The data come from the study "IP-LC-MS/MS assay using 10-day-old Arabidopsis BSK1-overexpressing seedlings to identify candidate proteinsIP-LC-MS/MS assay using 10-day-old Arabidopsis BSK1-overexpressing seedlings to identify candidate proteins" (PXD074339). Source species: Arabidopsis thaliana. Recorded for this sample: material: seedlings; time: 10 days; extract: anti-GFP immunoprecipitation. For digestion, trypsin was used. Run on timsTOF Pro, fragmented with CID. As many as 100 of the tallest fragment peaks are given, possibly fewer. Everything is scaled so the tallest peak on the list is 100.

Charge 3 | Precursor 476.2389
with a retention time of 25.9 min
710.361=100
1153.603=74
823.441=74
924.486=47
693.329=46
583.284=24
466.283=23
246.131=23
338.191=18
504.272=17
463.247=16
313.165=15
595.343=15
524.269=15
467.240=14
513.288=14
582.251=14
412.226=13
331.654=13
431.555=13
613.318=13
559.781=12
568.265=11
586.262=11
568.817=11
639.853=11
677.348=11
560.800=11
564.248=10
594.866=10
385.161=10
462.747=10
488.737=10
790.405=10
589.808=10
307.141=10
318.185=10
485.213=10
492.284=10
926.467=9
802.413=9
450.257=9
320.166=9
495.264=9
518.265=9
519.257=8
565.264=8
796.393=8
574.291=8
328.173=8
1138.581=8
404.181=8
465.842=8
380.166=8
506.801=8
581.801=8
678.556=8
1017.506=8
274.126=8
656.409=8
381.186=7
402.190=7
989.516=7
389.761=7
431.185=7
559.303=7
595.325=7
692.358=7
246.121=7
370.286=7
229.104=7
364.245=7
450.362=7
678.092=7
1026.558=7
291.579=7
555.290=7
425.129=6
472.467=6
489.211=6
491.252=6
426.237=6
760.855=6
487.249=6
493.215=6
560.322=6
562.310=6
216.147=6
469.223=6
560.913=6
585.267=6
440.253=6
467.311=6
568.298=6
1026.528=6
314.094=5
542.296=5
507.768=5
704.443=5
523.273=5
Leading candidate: C(+57.02)IGATTLDEYRK
Est. probability: 50%
Alternative assignments: C(+57.02)IGATTIDEYRK [50%]
Neutral mass: 1425.695 Da
Fragment annotation under the best match: y3 466.283, y4 595.325, y5 710.361, y6 823.441, y6²⁺ 412.226, y7 924.486, y7²⁺ 462.747, y10 1153.603, b2 274.126, b4 402.190, y5-H2O 692.358, y5-NH3 693.329, y8-H2O²⁺ 504.272, y10-H2O²⁺ 568.298, a2 246.131, int DEYR 564.248